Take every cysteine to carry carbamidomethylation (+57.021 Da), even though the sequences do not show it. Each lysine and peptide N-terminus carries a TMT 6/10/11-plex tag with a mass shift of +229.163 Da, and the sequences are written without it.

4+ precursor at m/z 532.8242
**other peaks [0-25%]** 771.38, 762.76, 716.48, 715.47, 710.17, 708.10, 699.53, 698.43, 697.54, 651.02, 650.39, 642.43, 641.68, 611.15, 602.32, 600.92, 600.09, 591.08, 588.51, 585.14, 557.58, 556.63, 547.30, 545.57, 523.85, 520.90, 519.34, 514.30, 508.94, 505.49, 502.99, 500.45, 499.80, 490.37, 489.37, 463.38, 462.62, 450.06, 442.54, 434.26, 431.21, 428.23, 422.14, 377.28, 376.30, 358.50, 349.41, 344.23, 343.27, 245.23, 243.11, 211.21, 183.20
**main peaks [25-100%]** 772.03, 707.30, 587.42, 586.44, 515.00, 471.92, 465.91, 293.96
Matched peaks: 376.30 is y1, 489.37 is y2, 245.23 is y2^2, 586.44 is y3, 293.96 is y3^2, 344.23 is b1, 471.92 is b5^2, 772.03 is b10^2, 515.00 is b10^3, 377.28 is y1 isotope, 490.37 is y2 isotope, 587.42 is y3 isotope
Possible peptides:
1. NPSGKN[+0.9840]RETVPIK, probability 45%
2. NPSGKNRETVPIK isolated at M+1, probability 25%
3. N[+0.9840]PSGKNRETVPIK, probability 5%

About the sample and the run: Origin (species): Homo sapiens. Conditions of this sample: run type: fraction series; strain: Jurkat; material: cells; health: T-cell acute lymphoblastic leukemia cell line; time: 4 hours; tmt channels: vehicle (DMSO) x3, ALV1 1 µM, ALV2 1 µM; fraction: 3. The enzyme used for digestion was trypsin. MS instrument: Orbitrap Fusion Lumos | fragmentation: CID. The fragment scans are low resolution (about ±0.5 m/z).